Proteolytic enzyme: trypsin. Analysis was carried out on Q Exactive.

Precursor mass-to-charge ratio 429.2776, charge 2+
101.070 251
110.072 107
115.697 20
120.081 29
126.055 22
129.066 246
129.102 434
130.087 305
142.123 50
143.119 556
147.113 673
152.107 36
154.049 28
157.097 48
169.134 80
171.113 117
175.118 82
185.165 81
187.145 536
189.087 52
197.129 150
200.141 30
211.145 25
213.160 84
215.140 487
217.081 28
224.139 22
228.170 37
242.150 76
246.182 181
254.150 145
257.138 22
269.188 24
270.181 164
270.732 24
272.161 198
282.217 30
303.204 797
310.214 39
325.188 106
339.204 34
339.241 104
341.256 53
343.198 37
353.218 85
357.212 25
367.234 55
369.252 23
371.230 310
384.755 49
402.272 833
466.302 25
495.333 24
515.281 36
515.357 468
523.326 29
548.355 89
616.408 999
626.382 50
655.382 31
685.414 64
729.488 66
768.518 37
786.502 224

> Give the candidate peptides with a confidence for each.
AGLTIVGVK
Est. probability: 0.99

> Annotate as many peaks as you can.
147.11 y1, 246.18 y2, 303.20 y3, 402.27 y4, 515.36 y5, 616.41 y6, 729.49 y7, 129.07 b2, 242.15 b3, 343.20 b4, 129.10 y1-H2O, 130.09 y1-NH3, 228.17 y2-H2O, 384.76 y8-H2O++, 224.14 b3-H2O, 325.19 b4-H2O, 101.07 a2, 143.12 GL-CO internal, 157.10 VG internal, 171.11 GL internal, 185.17 IV-CO internal, 187.15 LT-CO internal, 197.13 LT-H2O internal, 213.16 IV internal, 215.14 LT internal, 254.15 GLT-H2O internal, 270.18 IVG internal, 272.16 GLT internal, 369.25 IVGV internal, 371.23 TIVG internal

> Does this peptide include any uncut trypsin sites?
It has none.